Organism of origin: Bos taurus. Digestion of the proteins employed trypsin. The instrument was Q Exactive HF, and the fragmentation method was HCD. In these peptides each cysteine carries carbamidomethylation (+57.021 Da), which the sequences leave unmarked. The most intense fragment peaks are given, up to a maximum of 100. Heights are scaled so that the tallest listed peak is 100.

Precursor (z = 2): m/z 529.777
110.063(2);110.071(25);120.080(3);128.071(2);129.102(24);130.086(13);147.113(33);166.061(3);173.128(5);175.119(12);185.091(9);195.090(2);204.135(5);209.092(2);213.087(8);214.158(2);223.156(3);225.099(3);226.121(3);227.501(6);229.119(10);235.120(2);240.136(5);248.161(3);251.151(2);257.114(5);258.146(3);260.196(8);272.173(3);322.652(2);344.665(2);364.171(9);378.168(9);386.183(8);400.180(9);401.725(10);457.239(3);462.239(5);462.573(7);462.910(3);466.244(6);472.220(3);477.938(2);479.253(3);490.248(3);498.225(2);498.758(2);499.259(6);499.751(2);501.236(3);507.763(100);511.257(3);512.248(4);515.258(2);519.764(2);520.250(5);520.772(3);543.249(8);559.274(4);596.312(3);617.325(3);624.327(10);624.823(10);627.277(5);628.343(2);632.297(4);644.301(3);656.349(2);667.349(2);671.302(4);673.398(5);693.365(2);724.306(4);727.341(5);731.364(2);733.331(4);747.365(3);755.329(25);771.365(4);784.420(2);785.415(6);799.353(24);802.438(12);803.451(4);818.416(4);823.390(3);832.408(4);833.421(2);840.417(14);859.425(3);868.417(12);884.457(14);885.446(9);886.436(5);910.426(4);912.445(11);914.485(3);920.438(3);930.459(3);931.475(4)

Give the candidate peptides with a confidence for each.
* QPERCQIK (probable)

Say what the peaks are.
| m/z | ion |
|---|---|
| 129.102 | y1-H2O |
| 130.086 | y1-NH3 |
| 147.113 | y1 |
| 209.092 | b2-NH3 |
| 226.121 | b2 |
| 260.196 | y2 |
| 400.180 | b6(2+) |
| 457.239 | y7-NH3(2+) |
| 511.257 | b4 |
| 520.772 | p-H2O(2+) |
| 671.302 | b5 |
| 799.353 | b6 |
| 833.421 | y6 |
| 912.445 | b7 |

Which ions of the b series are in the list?
b2, b4, b5, b6 and b7.

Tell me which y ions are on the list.
y1, y2 and y6.

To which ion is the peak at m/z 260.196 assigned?
For m/z 260.196, the assignment is y2: the last 2 residues (IK), charge 1+.

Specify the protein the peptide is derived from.
PHD finger protein 3 (PHF3, A0AAA9T2E9), residues 267 to 274.